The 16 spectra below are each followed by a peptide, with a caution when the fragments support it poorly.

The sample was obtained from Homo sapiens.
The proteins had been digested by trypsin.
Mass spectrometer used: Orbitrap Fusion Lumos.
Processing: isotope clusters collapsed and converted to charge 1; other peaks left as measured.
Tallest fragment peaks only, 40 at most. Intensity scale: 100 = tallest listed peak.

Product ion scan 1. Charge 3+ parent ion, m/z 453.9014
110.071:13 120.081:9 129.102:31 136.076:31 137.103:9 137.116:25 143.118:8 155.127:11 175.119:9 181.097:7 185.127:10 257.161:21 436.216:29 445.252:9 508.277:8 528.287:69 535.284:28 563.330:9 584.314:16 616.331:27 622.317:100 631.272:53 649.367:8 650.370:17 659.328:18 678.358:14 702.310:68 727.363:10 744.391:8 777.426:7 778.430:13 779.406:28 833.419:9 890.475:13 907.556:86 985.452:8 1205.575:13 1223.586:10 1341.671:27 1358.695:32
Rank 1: K(+8)EIEMHSINDK(+8)
Confidence: 0.45
Close rivals: another sequence or form 0.55
Neutral mass: 1358.682 Da
Assignments:
110.071,immonium H
137.116,y1-H2O
155.127,y1
584.314,y5
1205.575,b10
1223.586,y10

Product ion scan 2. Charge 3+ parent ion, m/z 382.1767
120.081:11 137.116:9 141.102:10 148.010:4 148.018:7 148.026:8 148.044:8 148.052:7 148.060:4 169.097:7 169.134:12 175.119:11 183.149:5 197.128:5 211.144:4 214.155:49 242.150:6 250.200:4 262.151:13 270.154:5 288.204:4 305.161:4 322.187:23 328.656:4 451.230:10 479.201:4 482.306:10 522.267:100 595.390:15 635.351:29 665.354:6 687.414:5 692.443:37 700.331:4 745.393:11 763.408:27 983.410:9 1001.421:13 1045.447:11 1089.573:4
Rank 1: VTEDTSSVLR, carrying a calcium ion in place of two protons (+37.947 Da) at an undetermined site
Confidence: 0.30
Close rivals: another sequence or form 0.70
Neutral mass: 1143.508 Da
Assignments:
175.119,y1
288.204,y2
1045.447,y9

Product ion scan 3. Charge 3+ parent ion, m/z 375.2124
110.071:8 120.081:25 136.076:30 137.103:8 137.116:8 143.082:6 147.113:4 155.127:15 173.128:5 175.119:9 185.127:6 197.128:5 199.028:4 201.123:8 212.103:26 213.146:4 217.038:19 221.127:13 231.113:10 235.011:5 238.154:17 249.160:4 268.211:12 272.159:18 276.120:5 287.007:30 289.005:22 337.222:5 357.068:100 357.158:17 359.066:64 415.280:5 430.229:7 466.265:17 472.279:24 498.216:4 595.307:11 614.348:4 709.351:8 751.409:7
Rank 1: AR(+10)VEENFLK(+8)
Confidence: 0.99
Close rivals: none in contention
Neutral mass: 1122.615 Da
Assignments:
120.081,immonium F
137.116,y1-H2O
155.127,y1
221.127,b2-NH3
238.154,b2
268.211,y2
337.222,b3
415.280,y3
466.265,b4
595.307,b5
709.351,b6

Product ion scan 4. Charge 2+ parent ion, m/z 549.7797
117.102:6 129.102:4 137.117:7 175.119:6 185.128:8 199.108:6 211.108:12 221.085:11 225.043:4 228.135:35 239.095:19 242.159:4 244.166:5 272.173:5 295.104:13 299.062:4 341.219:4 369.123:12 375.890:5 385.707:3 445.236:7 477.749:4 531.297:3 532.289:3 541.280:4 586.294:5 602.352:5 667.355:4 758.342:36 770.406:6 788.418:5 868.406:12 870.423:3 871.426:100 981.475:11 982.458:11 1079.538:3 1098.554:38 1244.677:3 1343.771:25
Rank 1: VQLGDQTDSK(+8)
Confidence: 0.80
Close rivals: another sequence or form 0.20
Neutral mass: 1097.545 Da
Assignments:
137.117,y1-H2O
211.108,b2-NH3
228.135,b2
242.159,y2
341.219,b3
586.294,y5
758.342,y7
871.426,y8
981.475,y9-H2O
982.458,y9-NH3
1098.554,precursor

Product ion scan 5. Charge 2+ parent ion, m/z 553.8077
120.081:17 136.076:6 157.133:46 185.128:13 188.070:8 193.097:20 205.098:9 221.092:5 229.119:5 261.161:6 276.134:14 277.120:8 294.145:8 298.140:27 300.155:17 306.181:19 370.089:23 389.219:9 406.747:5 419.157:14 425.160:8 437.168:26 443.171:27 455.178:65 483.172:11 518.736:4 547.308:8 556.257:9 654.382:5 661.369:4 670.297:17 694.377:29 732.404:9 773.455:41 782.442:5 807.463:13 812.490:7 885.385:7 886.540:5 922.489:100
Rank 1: AIDLFTDAIK
Confidence: 0.85
Close rivals: another sequence or form 0.15
Neutral mass: 1105.601 Da
Assignments:
120.081,immonium F
157.133,a2
185.128,b2
300.155,b3
547.308,y5
694.377,y6
807.463,y7
922.489,y8

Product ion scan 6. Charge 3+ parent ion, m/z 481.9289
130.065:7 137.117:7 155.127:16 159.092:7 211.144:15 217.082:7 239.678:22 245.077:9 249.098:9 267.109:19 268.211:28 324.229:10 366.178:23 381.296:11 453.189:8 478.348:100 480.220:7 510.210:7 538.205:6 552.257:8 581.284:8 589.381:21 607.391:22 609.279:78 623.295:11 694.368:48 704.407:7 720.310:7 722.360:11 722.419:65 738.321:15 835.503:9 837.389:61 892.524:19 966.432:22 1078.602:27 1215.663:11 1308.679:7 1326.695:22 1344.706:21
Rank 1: VEHWGLDEPLLK(+8)
Confidence: 0.99
Close rivals: none in contention
Neutral mass: 1442.765 Da
Assignments:
137.117,y1-H2O
155.127,y1
159.092,immonium W
211.144,PL internal
217.082,DE-CO internal
239.678,y4²⁺
245.077,DE internal
249.098,EH-H2O internal
267.109,EH internal
268.211,y2
324.229,PLL internal
366.178,b3
381.296,y3
453.189,EHW internal
478.348,y4
510.210,EHWG internal
552.257,b4
581.284,a5
589.381,y5-H2O
607.391,y5
609.279,b5
694.368,a6
704.407,y6-H2O
722.360,b6
722.419,y6
835.503,y7
837.389,b7
892.524,y8
966.432,b8
1078.602,y9
1215.663,y10
1326.695,y11-H2O
1344.706,y11

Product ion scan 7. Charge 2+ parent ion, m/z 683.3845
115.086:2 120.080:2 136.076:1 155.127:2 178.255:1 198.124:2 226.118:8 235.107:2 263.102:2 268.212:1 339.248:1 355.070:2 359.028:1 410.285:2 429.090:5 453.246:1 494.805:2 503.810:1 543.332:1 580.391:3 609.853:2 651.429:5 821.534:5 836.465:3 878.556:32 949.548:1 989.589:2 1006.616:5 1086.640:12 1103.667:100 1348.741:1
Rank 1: FDPQGGLAGIAAIK(+8)
Confidence: 0.99
Close rivals: none in contention
Neutral mass: 1364.754 Da
Assignments:
120.080,immonium F
155.127,y1
198.124,PQ-CO internal
226.118,PQ internal
235.107,a2
263.102,b2
268.212,y2
339.248,y3
410.285,y4
453.246,PQGGL internal
503.810,y11²⁺
580.391,y6
609.853,y13²⁺
651.429,y7
821.534,y9
878.556,y10
989.589,y11-NH3
1006.616,y11
1086.640,y12-NH3
1103.667,y12

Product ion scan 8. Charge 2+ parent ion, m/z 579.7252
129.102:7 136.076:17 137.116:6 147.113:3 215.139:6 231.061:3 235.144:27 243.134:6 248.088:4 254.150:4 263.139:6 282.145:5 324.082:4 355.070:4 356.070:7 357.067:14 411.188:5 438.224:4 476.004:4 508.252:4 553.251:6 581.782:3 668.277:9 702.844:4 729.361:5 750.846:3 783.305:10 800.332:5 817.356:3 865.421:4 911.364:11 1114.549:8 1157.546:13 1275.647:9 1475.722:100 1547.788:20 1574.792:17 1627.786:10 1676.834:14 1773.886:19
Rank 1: K(+8)DWDDDQND
Confidence: 0.90
Close rivals: none in contention
Neutral mass: 1157.436 Da
Assignments:
231.061,y2-NH3
248.088,y2
438.224,b3
553.251,b4
668.277,b5
783.305,b6
911.364,b7

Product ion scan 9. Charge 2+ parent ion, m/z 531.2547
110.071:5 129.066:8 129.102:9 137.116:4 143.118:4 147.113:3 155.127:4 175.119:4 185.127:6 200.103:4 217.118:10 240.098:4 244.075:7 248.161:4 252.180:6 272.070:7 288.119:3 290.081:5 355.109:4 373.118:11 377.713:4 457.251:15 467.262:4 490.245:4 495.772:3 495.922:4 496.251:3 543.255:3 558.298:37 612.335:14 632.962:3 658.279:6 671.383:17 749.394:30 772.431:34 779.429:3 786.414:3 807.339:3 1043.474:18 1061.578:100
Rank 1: EC(cam)TLTSNTK(+8)
Confidence: 0.99
Close rivals: none in contention
Neutral mass: 1060.495 Da
Assignments:
137.116,y1-H2O
155.127,y1
272.070,b2-H2O
290.081,b2
373.118,b3-H2O
377.713,y7-H2O²⁺
457.251,y4
558.298,y5
671.383,y6
772.431,y7

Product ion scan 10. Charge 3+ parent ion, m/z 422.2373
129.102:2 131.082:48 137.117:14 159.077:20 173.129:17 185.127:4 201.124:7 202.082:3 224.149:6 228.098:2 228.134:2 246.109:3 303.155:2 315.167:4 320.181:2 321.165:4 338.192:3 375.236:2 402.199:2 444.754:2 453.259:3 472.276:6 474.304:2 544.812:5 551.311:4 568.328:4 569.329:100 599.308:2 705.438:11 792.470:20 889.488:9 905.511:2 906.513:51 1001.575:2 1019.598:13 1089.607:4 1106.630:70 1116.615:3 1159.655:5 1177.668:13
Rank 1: SASLNSK(+8)PSSLR(+10)
Confidence: 0.99
Close rivals: none in contention
Neutral mass: 1263.690 Da
Assignments:
131.082,a2
159.077,b2
173.129,SL-CO internal
185.127,y1
201.124,SL internal
202.082,NS internal
224.149,SK(+8) internal
228.098,b3-H2O
228.134,LN internal
246.109,b3
315.167,SLN internal
320.181,NSK(+8)-H2O internal
338.192,NSK(+8) internal
402.199,SLNS internal
444.754,y8-H2O²⁺
472.276,y4
544.812,y10-H2O²⁺
569.329,y5
705.438,y6
792.470,y7
889.488,y8-NH3
906.513,y8
1019.598,y9
1089.607,y10-NH3
1106.630,y10
1159.655,y11-H2O
1177.668,y11

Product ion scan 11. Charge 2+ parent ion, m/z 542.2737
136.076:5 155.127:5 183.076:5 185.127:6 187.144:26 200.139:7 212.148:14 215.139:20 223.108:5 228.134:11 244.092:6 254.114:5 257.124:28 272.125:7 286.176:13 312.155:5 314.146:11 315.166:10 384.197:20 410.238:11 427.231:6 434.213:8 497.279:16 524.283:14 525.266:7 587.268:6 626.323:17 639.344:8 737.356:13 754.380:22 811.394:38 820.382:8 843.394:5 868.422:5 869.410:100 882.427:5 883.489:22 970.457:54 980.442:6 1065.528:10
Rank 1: LTDQEIGDGK(+8)
Confidence: 0.99
Close rivals: none in contention
Neutral mass: 1082.533 Da
Assignments:
155.127,y1
187.144,a2
212.148,y2
215.139,b2
244.092,DQ internal
312.155,b3-H2O
384.197,y4
497.279,y5
587.268,b5
626.323,y6
737.356,y7-NH3
754.380,y7
869.410,y8
970.457,y9

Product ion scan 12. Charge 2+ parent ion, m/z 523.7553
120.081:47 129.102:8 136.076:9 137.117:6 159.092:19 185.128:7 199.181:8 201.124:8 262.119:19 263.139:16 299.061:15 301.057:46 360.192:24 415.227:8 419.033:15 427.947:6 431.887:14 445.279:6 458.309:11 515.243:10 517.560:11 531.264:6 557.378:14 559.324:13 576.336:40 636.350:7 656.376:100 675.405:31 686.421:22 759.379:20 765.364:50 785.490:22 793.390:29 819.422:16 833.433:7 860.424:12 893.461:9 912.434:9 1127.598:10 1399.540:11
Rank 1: WTDLFDNK(+8)
Confidence: 0.65
Close rivals: another sequence or form 0.35
Neutral mass: 1045.496 Da
Assignments:
120.081,immonium F
137.117,y1-H2O
159.092,immonium W
515.243,precursor-NH3²⁺
531.264,y4
759.379,y6
860.424,y7

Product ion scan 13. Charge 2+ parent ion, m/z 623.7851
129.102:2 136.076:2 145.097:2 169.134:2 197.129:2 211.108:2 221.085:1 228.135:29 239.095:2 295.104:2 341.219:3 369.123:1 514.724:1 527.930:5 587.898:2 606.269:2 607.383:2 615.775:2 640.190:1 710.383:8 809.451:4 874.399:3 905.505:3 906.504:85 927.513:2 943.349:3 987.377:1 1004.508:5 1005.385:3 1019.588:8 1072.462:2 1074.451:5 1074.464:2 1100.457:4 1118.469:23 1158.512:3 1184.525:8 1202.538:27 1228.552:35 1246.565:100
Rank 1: TAAENDFVTLK + a calcium ion in place of two protons (+37.947 Da) (site open)
Confidence: 0.40
Close rivals: another sequence or form 0.60
Neutral mass: 1245.556 Da
Assignments:
129.102,y1-H2O
145.097,a2
607.383,y5
640.190,b6
874.399,y7
987.377,b9
1072.462,a10
1100.457,b10
1246.565,precursor

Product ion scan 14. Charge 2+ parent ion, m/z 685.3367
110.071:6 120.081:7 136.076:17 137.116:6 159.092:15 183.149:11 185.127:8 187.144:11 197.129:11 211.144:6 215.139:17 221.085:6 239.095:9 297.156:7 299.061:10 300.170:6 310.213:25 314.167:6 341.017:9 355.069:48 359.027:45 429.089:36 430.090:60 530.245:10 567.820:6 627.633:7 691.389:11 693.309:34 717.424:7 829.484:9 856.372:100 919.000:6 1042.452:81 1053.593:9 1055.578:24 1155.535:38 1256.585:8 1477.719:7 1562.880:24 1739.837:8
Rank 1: LTLWYYSEER(+10)
Confidence: 0.99
Close rivals: none in contention
Neutral mass: 1368.659 Da
Assignments:
136.076,immonium Y
159.092,immonium W
185.127,y1
187.144,a2
197.129,b2-H2O
215.139,b2
300.170,LW internal
310.213,b3-H2O
314.167,y2
530.245,y4
693.309,y5
856.372,y6
1042.452,y7
1155.535,y8
1256.585,y9

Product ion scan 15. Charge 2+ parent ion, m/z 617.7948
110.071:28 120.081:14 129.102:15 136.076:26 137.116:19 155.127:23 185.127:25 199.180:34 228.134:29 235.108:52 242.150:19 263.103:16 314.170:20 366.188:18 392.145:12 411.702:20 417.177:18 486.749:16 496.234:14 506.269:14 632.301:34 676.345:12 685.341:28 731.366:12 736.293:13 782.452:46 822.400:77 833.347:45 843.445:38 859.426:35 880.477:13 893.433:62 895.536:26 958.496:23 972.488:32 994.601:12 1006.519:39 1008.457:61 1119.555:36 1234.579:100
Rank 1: DFESHITSYK(+8)
Confidence: 0.99
Close rivals: none in contention
Neutral mass: 1233.575 Da
Assignments:
110.071,immonium H
120.081,immonium F
136.076,immonium Y
137.116,y1-H2O
155.127,y1
235.108,a2
263.103,b2
392.145,b3
486.749,y8²⁺
506.269,y4
843.445,y7
972.488,y8
1119.555,y9
1234.579,precursor

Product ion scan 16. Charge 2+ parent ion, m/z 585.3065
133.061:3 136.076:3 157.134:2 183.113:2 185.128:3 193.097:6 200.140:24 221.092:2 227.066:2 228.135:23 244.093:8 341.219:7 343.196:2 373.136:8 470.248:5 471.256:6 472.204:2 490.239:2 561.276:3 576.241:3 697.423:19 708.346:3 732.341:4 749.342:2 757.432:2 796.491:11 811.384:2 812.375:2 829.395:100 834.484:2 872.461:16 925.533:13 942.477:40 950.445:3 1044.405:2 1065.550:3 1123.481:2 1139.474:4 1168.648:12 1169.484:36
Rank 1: NILPFDH(cam)TR
Confidence: 0.70
Close rivals: another sequence or form 0.30
Neutral mass: 1168.598 Da
Assignments:
200.140,a2
228.135,b2
341.219,b3
470.248,y3
732.341,y5
811.384,y6-H2O
812.375,y6-NH3
829.395,y6
942.477,y7